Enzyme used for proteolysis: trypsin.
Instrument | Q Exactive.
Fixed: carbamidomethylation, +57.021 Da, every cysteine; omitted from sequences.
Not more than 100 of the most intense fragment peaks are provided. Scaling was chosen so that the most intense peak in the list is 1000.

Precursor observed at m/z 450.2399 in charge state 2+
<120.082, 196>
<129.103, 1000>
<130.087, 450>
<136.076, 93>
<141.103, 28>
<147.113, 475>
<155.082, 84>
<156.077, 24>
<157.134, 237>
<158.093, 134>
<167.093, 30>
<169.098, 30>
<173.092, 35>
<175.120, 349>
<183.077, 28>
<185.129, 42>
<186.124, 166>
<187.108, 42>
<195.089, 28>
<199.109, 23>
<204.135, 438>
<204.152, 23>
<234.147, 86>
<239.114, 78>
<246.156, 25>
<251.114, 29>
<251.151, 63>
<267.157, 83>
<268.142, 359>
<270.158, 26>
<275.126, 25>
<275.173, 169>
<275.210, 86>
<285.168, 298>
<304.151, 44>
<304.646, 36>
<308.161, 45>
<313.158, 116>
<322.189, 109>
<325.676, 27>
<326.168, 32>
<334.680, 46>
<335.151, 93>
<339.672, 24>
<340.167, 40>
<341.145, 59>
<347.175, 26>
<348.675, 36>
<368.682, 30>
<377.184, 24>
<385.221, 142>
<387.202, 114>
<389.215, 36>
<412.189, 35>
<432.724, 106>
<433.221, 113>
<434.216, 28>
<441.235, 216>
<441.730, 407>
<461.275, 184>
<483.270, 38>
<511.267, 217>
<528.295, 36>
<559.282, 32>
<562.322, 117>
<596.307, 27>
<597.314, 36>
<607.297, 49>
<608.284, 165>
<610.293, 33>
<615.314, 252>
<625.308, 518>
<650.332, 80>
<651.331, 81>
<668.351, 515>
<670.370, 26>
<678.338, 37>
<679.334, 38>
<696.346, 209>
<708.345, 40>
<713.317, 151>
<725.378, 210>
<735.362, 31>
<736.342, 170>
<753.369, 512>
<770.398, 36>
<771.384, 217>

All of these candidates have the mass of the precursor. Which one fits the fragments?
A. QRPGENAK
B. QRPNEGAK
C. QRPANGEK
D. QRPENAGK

The answer is D. Matched ions (b and y): 6 for A, 9 for B, 6 for C and 14 for D.

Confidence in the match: 98%
Assigned peaks: y1-H2O = 129.103 | b5 = 625.308 | a6 = 668.351 | b7 = 753.369 | y1 = 147.113 | y1-NH3 = 130.087 | y2 = 204.135 | parent-NH3^2+ = 441.730 | b2-NH3 = 268.142 | b2 = 285.168 | y6 = 615.314 | b4 = 511.267 | parent-H2O^2+ = 441.235 | b6 = 696.346 | b7-NH3 = 736.342 | y3 = 275.173 | y2-H2O = 186.124 | b5-NH3 = 608.284 | b5^2+ = 313.158 | b2-H2O = 267.157 | PEN internal = 341.145 | b5-H2O = 607.297 | y6^2+ = 308.161 | b5-H2O^2+ = 304.151 | y2-NH3 = 187.108 | b6-NH3^2+ = 340.167 | a4 = 483.270 | b6-H2O = 678.338 | y4 = 389.215 | b6^2+ = 348.675 | a5 = 597.314 | b5-NH3^2+ = 304.646 | b7-H2O = 735.362 | b7^2+ = 377.184 | b6-H2O^2+ = 339.672